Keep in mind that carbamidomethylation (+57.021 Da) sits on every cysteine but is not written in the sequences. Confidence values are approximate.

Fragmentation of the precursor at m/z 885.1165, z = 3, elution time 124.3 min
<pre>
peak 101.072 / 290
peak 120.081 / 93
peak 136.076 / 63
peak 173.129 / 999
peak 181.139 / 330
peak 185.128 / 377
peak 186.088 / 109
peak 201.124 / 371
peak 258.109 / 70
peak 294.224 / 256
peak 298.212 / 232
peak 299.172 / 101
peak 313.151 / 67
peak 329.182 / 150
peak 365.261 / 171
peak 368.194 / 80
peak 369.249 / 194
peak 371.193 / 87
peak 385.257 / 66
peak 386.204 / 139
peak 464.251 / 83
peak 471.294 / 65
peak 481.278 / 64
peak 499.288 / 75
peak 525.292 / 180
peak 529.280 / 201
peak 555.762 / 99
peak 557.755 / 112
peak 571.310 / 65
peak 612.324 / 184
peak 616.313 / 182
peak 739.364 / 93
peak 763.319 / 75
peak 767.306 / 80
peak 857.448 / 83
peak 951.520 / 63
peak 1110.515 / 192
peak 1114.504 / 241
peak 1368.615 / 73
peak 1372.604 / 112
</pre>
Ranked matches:
* TVQGLSLQELVLSGN(deam)PLHCSCALR (0.45)
* TVQGLSLQ(deam)ELVLSGNPLHCSCALR (0.10)
Too few site-determining ions to place the modification firmly.
Peak identities, taking the likeliest candidate:
101.072 imm(Q)
173.129 a2
201.124 b2
299.172 int(QGL)
329.182 b3
368.194 b4-H2O
371.193 int(LQE)
386.204 b4
471.294 a5
481.278 b5-H2O
499.288 b5
1372.604 y12

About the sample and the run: Taxon: Homo sapiens. Peptides were generated by digestion with trypsin. Fragmentation type: HCD.